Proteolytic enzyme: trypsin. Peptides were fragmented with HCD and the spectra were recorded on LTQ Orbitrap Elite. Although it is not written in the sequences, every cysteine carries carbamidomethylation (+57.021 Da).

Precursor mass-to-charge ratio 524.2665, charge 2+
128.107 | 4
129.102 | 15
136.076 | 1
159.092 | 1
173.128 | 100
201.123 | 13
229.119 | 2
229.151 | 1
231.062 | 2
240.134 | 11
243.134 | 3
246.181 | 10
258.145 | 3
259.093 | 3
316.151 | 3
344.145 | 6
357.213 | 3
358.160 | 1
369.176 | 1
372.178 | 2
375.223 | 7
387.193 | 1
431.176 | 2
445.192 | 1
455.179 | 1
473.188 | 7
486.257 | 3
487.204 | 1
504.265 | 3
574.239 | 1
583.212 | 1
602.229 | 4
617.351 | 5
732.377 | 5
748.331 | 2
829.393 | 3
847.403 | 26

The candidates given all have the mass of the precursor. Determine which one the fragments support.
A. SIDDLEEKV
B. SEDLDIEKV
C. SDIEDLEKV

Select A (SIDDLEEKV). The matched b and y ions number 9 for A, 3 for B and 5 for C.

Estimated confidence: 0.99
Peaks accounted for:
173.128	a2
201.123	b2
229.119	internal ID
231.062	internal DD
240.134	internal EK-18
243.134	internal LE
246.181	y2
258.145	internal EK
259.093	internal EE
316.151	b3
344.145	internal IDD
357.213	y3-18
358.160	internal DLE
372.178	internal LEE
375.223	y3
431.176	b4
473.188	internal DDLE
486.257	y4-18
487.204	internal DLEE
504.265	y4
617.351	y5
732.377	y6
829.393	y7-18
847.403	y7